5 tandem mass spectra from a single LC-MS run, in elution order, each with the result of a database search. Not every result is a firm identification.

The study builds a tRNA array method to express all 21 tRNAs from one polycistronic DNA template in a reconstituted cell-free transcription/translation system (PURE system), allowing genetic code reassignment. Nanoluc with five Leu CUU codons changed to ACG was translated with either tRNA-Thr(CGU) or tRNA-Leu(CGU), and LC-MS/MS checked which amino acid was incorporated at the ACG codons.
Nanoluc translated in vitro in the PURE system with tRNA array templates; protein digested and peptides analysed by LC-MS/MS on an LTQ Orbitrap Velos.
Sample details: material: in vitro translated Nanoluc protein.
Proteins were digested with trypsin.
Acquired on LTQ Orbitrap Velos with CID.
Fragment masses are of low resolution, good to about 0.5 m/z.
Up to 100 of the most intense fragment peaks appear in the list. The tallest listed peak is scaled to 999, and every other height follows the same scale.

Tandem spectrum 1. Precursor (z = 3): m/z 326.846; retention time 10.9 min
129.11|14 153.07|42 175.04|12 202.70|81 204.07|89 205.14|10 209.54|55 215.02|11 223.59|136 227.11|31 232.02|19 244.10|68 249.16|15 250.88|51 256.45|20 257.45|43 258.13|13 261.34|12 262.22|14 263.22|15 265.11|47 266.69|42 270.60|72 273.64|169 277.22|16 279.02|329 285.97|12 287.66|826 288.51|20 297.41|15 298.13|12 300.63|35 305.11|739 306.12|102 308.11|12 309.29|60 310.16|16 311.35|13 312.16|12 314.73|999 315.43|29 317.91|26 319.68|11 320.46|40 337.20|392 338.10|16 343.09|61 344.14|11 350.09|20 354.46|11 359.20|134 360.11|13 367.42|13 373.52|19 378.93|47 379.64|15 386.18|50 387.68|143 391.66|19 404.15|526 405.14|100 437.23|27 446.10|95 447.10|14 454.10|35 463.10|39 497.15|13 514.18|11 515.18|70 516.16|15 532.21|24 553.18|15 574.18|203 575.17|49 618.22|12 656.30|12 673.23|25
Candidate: SRVCQVTGK as its M+1 isotope (confidence 0.99)
Peak assignments:
mz,ion
287.66,b5 2+
305.11,y3
404.15,y4
337.20,b6 2+
279.02,b5-H2O 2+ or b5-NH3 2+
574.18,b5
387.68,b7 2+
223.59,b4 2+
405.14,y4 M+1
446.10,b4
204.07,y2
202.70,y4 2+
515.18,y5-NH3
244.10,b2
343.09,b3
386.18,y4-H2O
575.17,b5 M+1
266.69,y5 2+
153.07,y3 2+
227.11,b2-NH3
673.23,b6
532.21,y5
516.16,y5-NH3 M+1
447.10,b4 M+1

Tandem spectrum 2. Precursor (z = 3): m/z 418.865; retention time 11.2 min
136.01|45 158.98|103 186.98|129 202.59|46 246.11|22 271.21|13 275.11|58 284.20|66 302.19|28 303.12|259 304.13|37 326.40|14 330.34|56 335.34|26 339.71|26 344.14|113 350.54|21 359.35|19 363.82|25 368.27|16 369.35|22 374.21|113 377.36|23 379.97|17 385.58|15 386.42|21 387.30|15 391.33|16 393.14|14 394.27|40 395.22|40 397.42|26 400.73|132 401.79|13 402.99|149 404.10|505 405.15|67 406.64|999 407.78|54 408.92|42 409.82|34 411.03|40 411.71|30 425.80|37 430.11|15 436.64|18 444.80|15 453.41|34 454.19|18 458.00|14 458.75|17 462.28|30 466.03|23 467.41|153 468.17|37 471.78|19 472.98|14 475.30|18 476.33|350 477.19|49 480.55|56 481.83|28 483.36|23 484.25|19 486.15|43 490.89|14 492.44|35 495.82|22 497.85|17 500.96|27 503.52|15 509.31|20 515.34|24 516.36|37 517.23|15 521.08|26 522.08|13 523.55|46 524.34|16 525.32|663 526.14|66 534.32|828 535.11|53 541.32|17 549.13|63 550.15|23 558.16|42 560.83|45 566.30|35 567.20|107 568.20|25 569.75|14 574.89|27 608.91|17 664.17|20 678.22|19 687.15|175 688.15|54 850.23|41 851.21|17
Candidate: DADKQEYTGAR as its M+1 isotope (confidence 0.99)
Peak assignments:
mz,ion
534.32,y9 2+
525.32,y9-H2O 2+
404.10,y4
476.33,b8 2+
303.12,y3
687.15,b6
186.98,b2
374.21,y10-H2O 3+
344.14,b6 2+
567.20,y5
158.98,a2
405.15,y4 M+1
688.15,b6 M+1
136.01,Y immonium
558.16,b5
850.23,b7
568.20,y5 M+1
246.11,y2
851.21,b7 M+1

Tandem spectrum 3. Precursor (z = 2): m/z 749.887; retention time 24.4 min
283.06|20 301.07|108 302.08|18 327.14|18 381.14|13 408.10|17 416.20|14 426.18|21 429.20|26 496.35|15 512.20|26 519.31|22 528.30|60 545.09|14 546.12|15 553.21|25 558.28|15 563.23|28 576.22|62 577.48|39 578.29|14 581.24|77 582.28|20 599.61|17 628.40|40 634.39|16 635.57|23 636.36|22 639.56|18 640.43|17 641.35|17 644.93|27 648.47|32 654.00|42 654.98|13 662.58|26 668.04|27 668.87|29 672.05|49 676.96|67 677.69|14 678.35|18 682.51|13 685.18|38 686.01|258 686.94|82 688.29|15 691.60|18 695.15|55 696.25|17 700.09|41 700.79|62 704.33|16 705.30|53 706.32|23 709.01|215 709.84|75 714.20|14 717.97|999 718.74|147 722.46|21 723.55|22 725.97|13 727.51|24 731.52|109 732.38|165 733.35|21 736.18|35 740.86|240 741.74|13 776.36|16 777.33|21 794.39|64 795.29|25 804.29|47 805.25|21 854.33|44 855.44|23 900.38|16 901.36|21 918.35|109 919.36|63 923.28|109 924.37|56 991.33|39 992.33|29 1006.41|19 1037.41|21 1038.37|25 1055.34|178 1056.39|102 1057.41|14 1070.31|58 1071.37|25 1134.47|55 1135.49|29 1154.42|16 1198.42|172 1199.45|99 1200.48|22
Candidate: VGSTVHNVEM[+15.9949]KPGK (confidence 0.99)
Specificity: one end was not made by the enzyme
Peak assignments:
mz,ion
740.86,precursor-H2O 2+
1055.34,y9
1198.42,b11
918.35,y8
923.28,b9
301.07,y3
1056.39,y9 M+1
1199.45,b11 M+1
581.24,b6
794.39,b8
919.36,y8 M+1
576.22,y5
1070.31,b10
924.37,b9 M+1
695.15,b7
705.30,y6
804.29,y7
563.23,b6-H2O
429.20,y4
1071.37,b10 M+1
1038.37,y9-NH3
795.29,b8 M+1
553.21,a6
706.32,y6 M+1
777.33,b8-NH3
426.18,b5-H2O
1037.41,y9-H2O
805.25,y7 M+1
901.36,y8-NH3
283.06,y3-H2O
582.28,b6 M+1
696.25,b7 M+1

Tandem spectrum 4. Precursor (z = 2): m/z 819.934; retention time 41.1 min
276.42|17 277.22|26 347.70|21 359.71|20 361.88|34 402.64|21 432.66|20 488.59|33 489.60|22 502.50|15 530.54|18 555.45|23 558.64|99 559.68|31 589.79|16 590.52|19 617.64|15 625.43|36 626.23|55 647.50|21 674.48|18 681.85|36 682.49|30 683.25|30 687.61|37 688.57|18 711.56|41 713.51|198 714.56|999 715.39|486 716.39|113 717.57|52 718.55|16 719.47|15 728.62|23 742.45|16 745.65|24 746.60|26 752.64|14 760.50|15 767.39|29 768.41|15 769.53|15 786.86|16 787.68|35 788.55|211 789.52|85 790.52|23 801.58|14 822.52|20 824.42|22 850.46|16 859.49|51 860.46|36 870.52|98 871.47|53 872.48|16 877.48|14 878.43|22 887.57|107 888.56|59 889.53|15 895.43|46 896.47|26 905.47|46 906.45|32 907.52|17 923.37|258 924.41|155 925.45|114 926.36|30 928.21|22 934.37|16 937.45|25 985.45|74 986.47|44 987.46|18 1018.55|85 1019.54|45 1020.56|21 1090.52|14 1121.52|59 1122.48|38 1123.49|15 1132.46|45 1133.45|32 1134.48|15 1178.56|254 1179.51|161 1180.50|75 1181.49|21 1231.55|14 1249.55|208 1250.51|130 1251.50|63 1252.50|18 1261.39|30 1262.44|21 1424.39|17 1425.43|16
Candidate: FGAIAGCMVTEGVVKR as its M+1 isotope (confidence 0.99)
Peak assignments:
mz,ion
923.37,a10
1178.56,y11
788.55,y7
1249.55,y12
1179.51,y11 M+1
1250.51,y12 M+1
887.57,y8
558.64,y5
870.52,y8-NH3
789.52,y7 M+1
1018.55,y9
888.56,y8 M+1
1121.52,y10
871.47,y8-NH3 M+1
1019.54,y9 M+1
1122.48,y10 M+1
625.43,y12 2+
681.85,y13 2+
559.68,y5 M+1

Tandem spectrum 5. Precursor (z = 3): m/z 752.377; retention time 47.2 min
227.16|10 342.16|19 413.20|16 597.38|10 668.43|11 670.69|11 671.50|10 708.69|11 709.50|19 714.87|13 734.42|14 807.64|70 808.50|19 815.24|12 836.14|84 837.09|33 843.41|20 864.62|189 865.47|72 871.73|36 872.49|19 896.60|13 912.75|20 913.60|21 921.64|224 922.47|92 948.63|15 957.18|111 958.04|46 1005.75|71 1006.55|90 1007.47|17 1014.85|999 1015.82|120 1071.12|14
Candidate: LIDANGGPVWTEEGFAALHEK as its M+1 isotope (confidence 0.75); or LIDAN[+0.9840]GGPVWTEEGFAALHEK (confidence 0.25)
A deamidated peptide is hard to tell from a heavier isotope of the unmodified one.
Peak assignments (best match):
mz,ion
1014.85,y19 2+
921.64,y17 2+ or b18 2+
864.62,y16 2+
957.18,y18 2+
836.14,y15 2+
807.64,y14 2+
227.16,b2